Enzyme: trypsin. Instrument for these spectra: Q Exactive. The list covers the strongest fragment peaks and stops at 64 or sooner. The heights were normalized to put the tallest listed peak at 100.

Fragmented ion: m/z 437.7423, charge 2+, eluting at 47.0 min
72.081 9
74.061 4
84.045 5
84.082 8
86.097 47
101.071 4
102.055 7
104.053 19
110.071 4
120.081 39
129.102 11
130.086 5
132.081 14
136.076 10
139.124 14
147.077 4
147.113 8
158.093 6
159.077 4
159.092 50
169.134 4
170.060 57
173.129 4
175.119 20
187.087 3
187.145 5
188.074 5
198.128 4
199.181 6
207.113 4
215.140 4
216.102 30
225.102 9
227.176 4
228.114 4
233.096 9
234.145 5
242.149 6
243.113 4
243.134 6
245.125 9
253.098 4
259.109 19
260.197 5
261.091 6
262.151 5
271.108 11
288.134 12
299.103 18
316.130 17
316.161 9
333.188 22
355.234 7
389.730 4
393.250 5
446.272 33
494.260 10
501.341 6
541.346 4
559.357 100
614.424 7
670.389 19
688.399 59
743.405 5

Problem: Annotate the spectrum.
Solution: imm. E-H2O = 84.045, imm. L/I = 86.097, imm. E = 102.055, y1-NH3 = 158.093, int AS = 159.077, imm. W = 159.092, y1 = 175.119, int LI-CO = 199.181, int EL-CO = 215.140, int LI = 227.176, int EL = 243.134, y2-NH3 = 245.125, y2 = 262.151, a2 = 288.134, b2 = 316.130, y3-NH3 = 316.161, y3 = 333.188, y4 = 446.272, y5-H2O = 541.346, y5 = 559.357, y6-H2O = 670.389, y6 = 688.399

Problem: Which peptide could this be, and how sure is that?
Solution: WELIASR
Estimated confidence: almost certain

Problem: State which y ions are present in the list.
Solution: y1, y2, y3, y4, y5 and y6.

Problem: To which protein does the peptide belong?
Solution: Ribonucleoside-diphosphate reductase (FUT82_15130, A0AAE6IVX0, Treponema phagedenis), residues 170 to 176 (shared; other genes: 1).

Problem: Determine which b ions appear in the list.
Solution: b2.